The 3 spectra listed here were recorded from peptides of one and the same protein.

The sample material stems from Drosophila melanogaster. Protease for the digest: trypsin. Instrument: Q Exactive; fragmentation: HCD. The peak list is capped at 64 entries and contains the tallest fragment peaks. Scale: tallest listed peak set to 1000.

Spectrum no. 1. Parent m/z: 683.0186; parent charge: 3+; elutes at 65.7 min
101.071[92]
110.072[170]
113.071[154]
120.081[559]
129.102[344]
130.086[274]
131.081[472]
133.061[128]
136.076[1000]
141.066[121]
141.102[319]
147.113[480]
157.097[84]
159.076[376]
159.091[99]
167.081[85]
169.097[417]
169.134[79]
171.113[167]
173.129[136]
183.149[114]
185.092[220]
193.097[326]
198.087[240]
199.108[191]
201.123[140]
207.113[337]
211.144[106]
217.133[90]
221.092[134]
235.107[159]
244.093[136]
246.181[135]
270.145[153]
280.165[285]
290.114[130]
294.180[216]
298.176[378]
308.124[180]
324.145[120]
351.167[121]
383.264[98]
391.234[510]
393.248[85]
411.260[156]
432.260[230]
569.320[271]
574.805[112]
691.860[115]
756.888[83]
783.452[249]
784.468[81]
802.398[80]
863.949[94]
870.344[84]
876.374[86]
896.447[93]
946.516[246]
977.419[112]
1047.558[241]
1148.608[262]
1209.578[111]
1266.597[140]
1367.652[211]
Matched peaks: immonium F = 120.081 | y(1)-H2O = 129.102 | y(1)-NH3 = 130.086 | a(2) = 141.102 | y(1) = 147.113 | b(2) = 169.097 | b(3) = 270.145 | int. PSL-H2O = 280.165 | y(2) = 294.180 | int. PSL = 298.176 | y(3) = 391.234 | int. PSLI = 411.260 | y(7) = 896.447 | y(10) = 1209.578 | y(11) = 1266.597 | y(12) = 1367.652
Best candidate: APTPSLITGPTDFKDDPFK [very high, 99%]

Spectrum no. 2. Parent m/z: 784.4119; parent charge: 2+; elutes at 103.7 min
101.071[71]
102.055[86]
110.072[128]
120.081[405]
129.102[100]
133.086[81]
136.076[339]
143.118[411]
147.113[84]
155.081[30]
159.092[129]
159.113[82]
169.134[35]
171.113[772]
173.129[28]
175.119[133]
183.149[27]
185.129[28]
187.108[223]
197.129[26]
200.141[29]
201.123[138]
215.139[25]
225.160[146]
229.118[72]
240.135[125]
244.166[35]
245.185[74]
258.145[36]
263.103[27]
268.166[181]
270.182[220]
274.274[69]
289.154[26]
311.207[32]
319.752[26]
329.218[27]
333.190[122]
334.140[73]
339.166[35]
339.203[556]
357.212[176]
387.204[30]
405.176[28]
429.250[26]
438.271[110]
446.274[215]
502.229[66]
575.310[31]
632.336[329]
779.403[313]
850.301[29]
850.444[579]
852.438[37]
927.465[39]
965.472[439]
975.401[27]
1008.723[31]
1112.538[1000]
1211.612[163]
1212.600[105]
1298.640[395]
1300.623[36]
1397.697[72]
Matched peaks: immonium E = 102.055 | immonium F = 120.081 | a(2) = 143.118 | int. VS-CO = 159.113 | b(2) = 171.113 | y(1) = 175.119 | int. VS = 187.108 | int. FD = 263.103 | b(3) = 270.182 | a(4) = 329.218 | y(3) = 333.190 | int. FDA = 334.140 | b(4)-H2O = 339.203 | b(4) = 357.212 | int. AFGE = 405.176 | y(4)-NH3 = 429.250 | b(5)-H2O = 438.271 | y(4) = 446.274 | y(5) = 575.310 | y(6) = 632.336 | y(7) = 779.403 | y(8) = 850.444 | y(9) = 965.472 | y(10) = 1112.538 | y(11) = 1211.612 | y(12) = 1298.640 | y(13) = 1397.697
Best candidate: AVVSVFDAFGEIGTR [very high, 99%]

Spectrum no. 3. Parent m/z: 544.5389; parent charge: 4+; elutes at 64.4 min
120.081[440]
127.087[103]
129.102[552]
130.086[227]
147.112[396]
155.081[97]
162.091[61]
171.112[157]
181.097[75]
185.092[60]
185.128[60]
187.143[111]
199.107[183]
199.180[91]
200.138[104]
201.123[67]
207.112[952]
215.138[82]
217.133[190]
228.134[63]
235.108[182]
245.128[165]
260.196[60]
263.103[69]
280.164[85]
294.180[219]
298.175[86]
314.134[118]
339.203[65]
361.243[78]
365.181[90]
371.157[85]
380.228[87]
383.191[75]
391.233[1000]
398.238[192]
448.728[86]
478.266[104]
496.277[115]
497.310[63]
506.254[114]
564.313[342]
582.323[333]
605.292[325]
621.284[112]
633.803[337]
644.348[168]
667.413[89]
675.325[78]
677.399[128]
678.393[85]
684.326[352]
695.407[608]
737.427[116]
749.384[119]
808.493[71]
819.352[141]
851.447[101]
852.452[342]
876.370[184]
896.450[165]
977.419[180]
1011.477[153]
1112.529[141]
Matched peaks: immonium F = 120.081 | int. GP-CO = 127.087 | y(1)-H2O = 129.102 | y(1)-NH3 = 130.086 | y(1) = 147.112 | int. GP = 155.081 | int. PT-CO = 171.112 | int. PT-H2O = 181.097 | int. PS = 185.092 | int. IT-CO = 187.143 | int. PT = 199.107 | b(2) = 200.138 | int. SL = 201.123 | int. IT = 215.138 | int. PF-CO = 217.133 | int. DF-CO = 235.108 | int. PF = 245.128 | int. DF = 263.103 | b(3)-NH3 = 280.164 | y(2) = 294.180 | int. PSL = 298.175 | int. PTD = 314.134 | b(7)-H2O 2+ = 339.203 | int. GPTD = 371.157 | b(4)-H2O = 380.228 | int. PTPS = 383.191 | y(3) = 391.233 | b(4) = 398.238 | y(7) 2+ = 448.728 | b(5)-NH3 = 478.266 | int. PTPSL = 496.277 | b(6)-H2O = 564.313 | b(6) = 582.323 | y(10) 2+ = 605.292 | y(5) = 621.284 | y(11) 2+ = 633.803 | a(7) = 667.413 | y(12)-H2O 2+ = 675.325 | b(7)-H2O = 677.399 | y(12) 2+ = 684.326 | b(7) = 695.407 | y(6) = 749.384 | b(8) = 808.493 | y(7) = 896.450 | y(8) = 1011.477 | y(9) = 1112.529
Best candidate: KAPTPSLITGPTDFKDDPFK [very high, 99%]

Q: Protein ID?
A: Epidermal growth factor receptor pathway substrate clone 15, isoform A (Eps-15, Q9W111).

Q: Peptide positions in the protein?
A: AVVSVFDAFGEIGTR (952-966), KAPTPSLITGPTDFKDDPFK (967-986), APTPSLITGPTDFKDDPFK (968-986).

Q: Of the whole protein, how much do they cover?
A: Residues covered: 35; residues in the protein: 1253; coverage: 3%.